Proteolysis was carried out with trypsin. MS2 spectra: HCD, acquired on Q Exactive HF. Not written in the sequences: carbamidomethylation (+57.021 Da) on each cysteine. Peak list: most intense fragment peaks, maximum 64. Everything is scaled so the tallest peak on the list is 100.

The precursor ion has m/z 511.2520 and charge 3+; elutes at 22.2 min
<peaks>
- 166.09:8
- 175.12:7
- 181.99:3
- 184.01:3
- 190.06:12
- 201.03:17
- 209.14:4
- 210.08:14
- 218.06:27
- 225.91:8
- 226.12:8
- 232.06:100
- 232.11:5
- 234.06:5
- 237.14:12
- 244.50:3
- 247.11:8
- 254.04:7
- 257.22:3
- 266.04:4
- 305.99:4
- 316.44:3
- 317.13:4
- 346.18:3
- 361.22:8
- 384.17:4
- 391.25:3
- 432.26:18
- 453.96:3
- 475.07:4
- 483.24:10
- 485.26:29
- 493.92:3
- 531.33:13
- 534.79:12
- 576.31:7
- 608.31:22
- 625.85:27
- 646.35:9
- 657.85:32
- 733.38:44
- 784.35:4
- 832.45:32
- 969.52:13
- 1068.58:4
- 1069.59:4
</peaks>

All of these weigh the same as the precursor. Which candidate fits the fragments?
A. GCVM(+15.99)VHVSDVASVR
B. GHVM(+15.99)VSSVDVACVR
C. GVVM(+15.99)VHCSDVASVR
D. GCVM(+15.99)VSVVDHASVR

The answer is GCVM(+15.99)VHVSDVASVR, option A.

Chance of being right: 0.99
Fragment ions:
mz,ion
733.38,y7
657.85,y12++
832.45,y8
485.26,y9++
218.06,b2
625.85,y12-CH4SO++
608.31,y11++
432.26,y4
531.33,y5
969.52,y9
534.79,y10++
190.06,a2
237.14,VH internal
483.24,VM(+15.99)VH internal
646.35,y6
361.22,y3
247.11,VM(+15.99) internal
576.31,y11-CH4SO++
175.12,y1
1069.59,y10 13C
384.17,M(+15.99)VH internal
1068.58,y10
317.13,b3
209.14,VH-CO internal
346.18,VM(+15.99)V internal